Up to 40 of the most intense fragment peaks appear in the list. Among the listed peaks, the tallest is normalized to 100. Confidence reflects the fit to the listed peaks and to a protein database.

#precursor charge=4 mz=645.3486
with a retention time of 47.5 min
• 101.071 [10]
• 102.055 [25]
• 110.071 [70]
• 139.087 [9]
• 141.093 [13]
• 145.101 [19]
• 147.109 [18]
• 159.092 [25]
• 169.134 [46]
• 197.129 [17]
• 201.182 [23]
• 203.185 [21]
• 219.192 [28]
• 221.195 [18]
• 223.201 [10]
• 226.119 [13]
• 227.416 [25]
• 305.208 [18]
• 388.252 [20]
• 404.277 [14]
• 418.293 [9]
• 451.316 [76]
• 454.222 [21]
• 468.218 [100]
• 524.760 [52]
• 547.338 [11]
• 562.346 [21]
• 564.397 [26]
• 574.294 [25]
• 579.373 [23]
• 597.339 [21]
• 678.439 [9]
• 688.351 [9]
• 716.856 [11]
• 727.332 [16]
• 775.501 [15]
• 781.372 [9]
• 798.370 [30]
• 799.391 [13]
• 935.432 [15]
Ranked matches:
#1 (+304.21)-FC(+57.02)DAHLVLDGEEIPVQK(+304.21): 0.99
Modified residues: an iTRAQ 8-plex tag on the N-terminus, carbamidomethylation on C2 and an iTRAQ 8-plex tag on K17 | Molecular formula: C101[13C]14H184N28[15N]2O34S | Theoretical neutral mass: 2577.3722 Da | Explained intensity: 65% | Backbone bonds with an ion: 12 of 16 | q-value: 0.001 | Protein: Gigaxonin (GAN, A0A452G109) | Residues: 29-45 | Taxon: Capra hircus | Stretches of unproven order: F1-D3, L8-D9, E12-I13
Fragment assignments:
- 101.071: Imm-Q
- 102.055: Imm-E
- 110.071: Imm-H
- 169.134: internal PV-CO
- 197.129: internal PV
- 305.208: cleaved tag
- 388.252: y4++
- 451.316: y1
- 468.218: b5++
- 524.760: b6++
- 562.346: y2-NH3
- 574.294: b7++
- 579.373: y2
- 678.439: y3
- 688.351: b9++
- 716.856: b10++
- 727.332: b3
- 775.501: y4
- 781.372: b11++
- 798.370: b4
- 935.432: b5

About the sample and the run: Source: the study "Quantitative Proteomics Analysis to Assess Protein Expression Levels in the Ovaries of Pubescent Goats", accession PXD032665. The origin of the sample is Capra hircus. Sample details: strain: Anhui white goat; material: ovary; itraq mix: prepubertal and pubertal ovaries. Proteolysis: trypsin. Mass spectrometer used: Q Exactive HF.